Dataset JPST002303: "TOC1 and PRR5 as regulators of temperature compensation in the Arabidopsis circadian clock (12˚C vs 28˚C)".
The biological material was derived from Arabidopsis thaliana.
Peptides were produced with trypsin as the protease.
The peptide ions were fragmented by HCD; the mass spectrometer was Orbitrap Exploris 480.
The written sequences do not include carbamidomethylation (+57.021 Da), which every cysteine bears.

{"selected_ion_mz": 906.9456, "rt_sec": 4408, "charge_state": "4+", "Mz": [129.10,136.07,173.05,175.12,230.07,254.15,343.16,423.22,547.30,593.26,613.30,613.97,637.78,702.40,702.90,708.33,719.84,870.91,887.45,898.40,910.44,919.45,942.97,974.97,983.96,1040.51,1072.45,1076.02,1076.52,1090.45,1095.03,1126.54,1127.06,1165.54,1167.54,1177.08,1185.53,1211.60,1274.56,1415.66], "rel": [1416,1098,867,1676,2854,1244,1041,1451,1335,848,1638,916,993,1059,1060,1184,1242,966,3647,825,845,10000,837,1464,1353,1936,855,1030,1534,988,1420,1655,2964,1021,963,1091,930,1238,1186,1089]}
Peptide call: DGGLGADGTATSSLAVTAIEPPLDHLAGSHHEPM[Oxidation]KR, probability 90%
Modifications: oxidation on M34 | Chemical formula: C153H246N46O54S | Calculated mass: 3623.7638 Da | Precursor error: -2.9 ppm | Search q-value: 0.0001 | Species: Arabidopsis thaliana | Residues whose order the peaks leave open: D1-G2, G5-S13, P22-D24, H25-L26, A27-E32, P33-K35
Annotation: b2 173.05, y1 175.12, b3 230.07, b4 343.16, int(PPLD) 423.22, y4 547.30, y16+++ 613.30, y15++ 870.91, y16-CH4SO++ 887.45, y16-H2O++ 910.44, y16++ 919.45, y17-H2O++ 974.97, y17++ 983.96, y18++ 1040.51, y19++ 1076.02, y19++ iso1 1076.52, b13 1090.45, y20++ 1126.54, y10 1165.54, b14-H2O 1185.53, y22++ 1211.60, b15 1274.56, y12 1415.66